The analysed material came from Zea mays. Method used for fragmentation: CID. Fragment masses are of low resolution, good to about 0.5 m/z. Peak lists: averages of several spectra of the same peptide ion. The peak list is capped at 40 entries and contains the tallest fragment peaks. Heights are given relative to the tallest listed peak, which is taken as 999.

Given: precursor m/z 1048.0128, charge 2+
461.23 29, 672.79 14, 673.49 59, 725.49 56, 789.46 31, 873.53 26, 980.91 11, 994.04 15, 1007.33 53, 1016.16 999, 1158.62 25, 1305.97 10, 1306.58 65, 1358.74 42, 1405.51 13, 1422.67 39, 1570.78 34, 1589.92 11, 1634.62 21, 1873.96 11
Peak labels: y7 = 789.46; y13 = 1422.67; y15 +PD = 1634.62; b2 +[TMT6plex]-AC[Carbamidomethyl] = 461.23; b6 = 873.53; b10 = 1306.58; b13 +VLA = 1589.92
Likeliest peptide: [TMT6plex]-AC[Carbamidomethyl]PDTVSC[Carbamidomethyl]ADVLALM[Oxidation]AR
Confidence: 90%
Other possibilities: -
Modified residues: a TMT 6/10/11-plex tag on the N-terminus, carbamidomethylation on C2, carbamidomethylation on C8 and oxidation on M15
Theoretical neutral mass: 2094.0111 Da
Explained intensity: 14%
Order not fixed by the main ion series: A1-C2, P3-D4, T5-V6, S7-D10, V11-A13, L14-R17